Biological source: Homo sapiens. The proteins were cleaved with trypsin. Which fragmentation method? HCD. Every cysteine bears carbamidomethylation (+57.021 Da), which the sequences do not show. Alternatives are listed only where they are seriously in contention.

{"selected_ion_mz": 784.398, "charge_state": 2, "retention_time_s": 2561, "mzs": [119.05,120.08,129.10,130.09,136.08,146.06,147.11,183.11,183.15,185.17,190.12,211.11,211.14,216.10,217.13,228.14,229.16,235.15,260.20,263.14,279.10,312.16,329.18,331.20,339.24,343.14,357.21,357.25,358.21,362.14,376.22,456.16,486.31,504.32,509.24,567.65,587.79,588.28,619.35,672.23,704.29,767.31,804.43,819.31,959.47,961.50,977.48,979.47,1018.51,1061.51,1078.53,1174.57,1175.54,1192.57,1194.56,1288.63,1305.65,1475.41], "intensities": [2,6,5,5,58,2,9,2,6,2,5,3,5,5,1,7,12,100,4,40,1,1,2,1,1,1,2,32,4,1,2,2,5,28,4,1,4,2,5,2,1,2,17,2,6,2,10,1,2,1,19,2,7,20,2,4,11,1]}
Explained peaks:
- 235.15: a2
- 136.08: immonium Y
- 263.14: b2
- 357.25: y3
- 504.32: y4
- 1192.57: y10
- 1078.53: y9
- 1305.65: y11
- 147.11: y1
- 228.14: int IN
- 1175.54: y10-NH3
- 120.08: immonium F
- 183.15: int PI-CO
- 130.09: y1-NH3
- 619.35: y5
- 211.14: int PI
- 486.31: y4-H2O
- 129.10: y1-H2O
- 260.20: y2
- 1288.63: y11-NH3
- 358.21: b3-H2O
- 587.79: y10-H2O^2+
- 376.22: b3
- 588.28: y10-NH3^2+
- 1174.57: y10-H2O
- 1061.51: y9-NH3
- 339.24: y3-H2O
Ranked matches:
1. YVINLCGQ(+0.98)DFPIK, probability 80%
2. YVINLCGQ(+0.98)DFPLK, probability 15%
3. YVIN(+0.98)LCGQDFPLK, probability 5%
Neutral mass: 1566.781 Da